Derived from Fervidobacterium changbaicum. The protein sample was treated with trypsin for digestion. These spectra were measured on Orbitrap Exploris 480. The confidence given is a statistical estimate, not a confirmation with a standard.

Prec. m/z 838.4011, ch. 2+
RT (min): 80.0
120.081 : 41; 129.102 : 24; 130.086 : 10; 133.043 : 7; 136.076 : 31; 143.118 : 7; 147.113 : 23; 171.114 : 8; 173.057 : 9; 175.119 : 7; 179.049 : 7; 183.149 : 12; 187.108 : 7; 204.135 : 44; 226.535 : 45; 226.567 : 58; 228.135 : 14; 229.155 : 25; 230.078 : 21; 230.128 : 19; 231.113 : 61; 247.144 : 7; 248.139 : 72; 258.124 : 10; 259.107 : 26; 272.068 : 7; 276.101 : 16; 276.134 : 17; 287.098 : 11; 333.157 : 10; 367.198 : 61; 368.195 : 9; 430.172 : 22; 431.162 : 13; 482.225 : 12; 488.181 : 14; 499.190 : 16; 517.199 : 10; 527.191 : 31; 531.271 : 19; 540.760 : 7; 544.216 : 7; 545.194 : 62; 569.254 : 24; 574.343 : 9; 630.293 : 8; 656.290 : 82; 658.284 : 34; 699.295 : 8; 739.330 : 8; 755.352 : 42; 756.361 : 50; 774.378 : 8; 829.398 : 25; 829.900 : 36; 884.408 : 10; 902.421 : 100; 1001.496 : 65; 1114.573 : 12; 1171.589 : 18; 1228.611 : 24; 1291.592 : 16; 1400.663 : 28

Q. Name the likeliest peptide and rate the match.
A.
- QFGDGGLVFVSSDYGK 0.99

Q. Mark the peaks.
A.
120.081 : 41 imm F; 129.102 : 24 y_1-H2O; 130.086 : 10 y_1-NH3; 133.043 : 7 unknown; 136.076 : 31 imm Y; 143.118 : 7 internal GL-CO; 147.113 : 23 y_1; 171.114 : 8 internal GL; 173.057 : 9 internal GD; 175.119 : 7 unknown; 179.049 : 7 unknown; 183.149 : 12 unknown; 187.108 : 7 y_2-NH3; 204.135 : 44 y_2; 226.535 : 45 unknown; 226.567 : 58 unknown; 228.135 : 14 internal GGL; 229.155 : 25 unknown; 230.078 : 21 internal GDG; 230.128 : 19 unknown; 231.113 : 61 unknown; 247.144 : 7 internal VF; 248.139 : 72 a_2; 258.124 : 10 b_2-H2O; 259.107 : 26 b_2-NH3; 272.068 : 7 unknown; 276.101 : 16 unknown; 276.134 : 17 b_2; 287.098 : 11 internal GDGG; 333.157 : 10 b_3; 367.198 : 61 y_3; 368.195 : 9 unknown; 430.172 : 22 b_4-H2O; 431.162 : 13 b_4-NH3; 482.225 : 12 y_4; 488.181 : 14 b_5-NH3; 499.190 : 16 unknown; 517.199 : 10 unknown; 527.191 : 31 unknown; 531.271 : 19 unknown; 540.760 : 7 unknown; 544.216 : 7 b_6-H2O; 545.194 : 62 b_6-NH3; 569.254 : 24 y_5; 574.343 : 9 unknown; 630.293 : 8 unknown; 656.290 : 82 y_6; 658.284 : 34 b_7-NH3; 699.295 : 8 unknown; 739.330 : 8 unknown; 755.352 : 42 y_7; 756.361 : 50 b_8-H2O; 774.378 : 8 b_8; 829.398 : 25 precursor-H2O++; 829.900 : 36 precursor-NH3++; 884.408 : 10 y_8-H2O; 902.421 : 100 y_8; 1001.496 : 65 y_9; 1114.573 : 12 y_10; 1171.589 : 18 y_11; 1228.611 : 24 y_12; 1291.592 : 16 b_13-H2O; 1400.663 : 28 y_14

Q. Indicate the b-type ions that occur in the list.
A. b2, b3 and b8.

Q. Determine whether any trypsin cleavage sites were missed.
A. No, none.

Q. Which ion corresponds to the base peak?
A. m/z 902.421, ion y_8, the last 8 residues (FVSSDYGK), charge 1+.